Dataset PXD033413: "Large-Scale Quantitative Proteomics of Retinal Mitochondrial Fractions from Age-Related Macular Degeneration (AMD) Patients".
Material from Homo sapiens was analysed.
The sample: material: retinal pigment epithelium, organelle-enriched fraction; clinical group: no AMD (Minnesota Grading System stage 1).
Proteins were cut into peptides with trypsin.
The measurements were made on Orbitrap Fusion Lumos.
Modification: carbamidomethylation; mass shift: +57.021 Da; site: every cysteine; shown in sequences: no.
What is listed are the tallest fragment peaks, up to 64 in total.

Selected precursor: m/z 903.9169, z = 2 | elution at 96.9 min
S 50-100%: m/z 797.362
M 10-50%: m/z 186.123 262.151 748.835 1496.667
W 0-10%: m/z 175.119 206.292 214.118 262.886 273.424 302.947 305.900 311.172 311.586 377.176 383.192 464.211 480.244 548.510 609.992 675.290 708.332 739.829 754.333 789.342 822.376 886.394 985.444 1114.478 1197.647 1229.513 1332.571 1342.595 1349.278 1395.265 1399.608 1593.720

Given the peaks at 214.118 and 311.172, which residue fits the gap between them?
The residue matching the gap of 97.054 is proline (P), residue mass 97.053.

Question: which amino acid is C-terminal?
Arginine, symbol R.

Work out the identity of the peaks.
175.119 y1
262.151 y2
377.176 y3
464.211 y4
708.332 y6
822.376 y7
1114.478 y9
1229.513 y10
1342.595 y11
1399.608 y12
1496.667 y13
748.835 y13^2+
1593.720 y14
797.362 y14^2+
214.118 b2
311.172 b3
739.829 y13-H2O^2+
186.123 a2
383.192 int(PGLD)
480.244 int(PPGLD)

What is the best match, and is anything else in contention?
* NVPPGLDEYNPFSDSR [99%]